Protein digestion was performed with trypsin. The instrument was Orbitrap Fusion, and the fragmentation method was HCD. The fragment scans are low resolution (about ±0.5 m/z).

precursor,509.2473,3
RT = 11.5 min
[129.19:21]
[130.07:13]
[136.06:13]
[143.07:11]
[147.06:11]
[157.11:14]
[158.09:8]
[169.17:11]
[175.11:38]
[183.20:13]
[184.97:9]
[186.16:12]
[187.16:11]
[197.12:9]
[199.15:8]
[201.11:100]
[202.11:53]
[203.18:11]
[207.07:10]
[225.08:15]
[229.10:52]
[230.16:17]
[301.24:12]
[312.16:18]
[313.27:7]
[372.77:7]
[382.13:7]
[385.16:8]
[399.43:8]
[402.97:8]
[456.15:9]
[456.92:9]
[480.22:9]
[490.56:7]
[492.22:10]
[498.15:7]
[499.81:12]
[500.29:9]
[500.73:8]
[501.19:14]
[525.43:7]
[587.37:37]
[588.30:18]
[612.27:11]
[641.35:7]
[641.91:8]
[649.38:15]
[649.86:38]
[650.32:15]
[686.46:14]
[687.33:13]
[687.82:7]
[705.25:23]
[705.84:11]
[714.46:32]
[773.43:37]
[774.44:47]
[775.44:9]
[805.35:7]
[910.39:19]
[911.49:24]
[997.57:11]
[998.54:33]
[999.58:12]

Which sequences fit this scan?
1. VESNVSHSVSTSHR	confident

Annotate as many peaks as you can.
175.11: y1; 312.16: y2; 500.29: y4; 587.37: y5; 686.46: y6; 773.43: y7; 910.39: y8; 997.57: y9; 649.38: y12^2; 229.10: b2; 382.13: y3-17; 201.11: a2

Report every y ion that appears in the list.
y1, y2, y4, y5, y6, y7, y8, y9 and y12.

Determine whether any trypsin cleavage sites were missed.
None were missed.

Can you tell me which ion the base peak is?
What appears at m/z 201.11 is a2, namely the first 2 residues (VE), charge 1+, minus CO.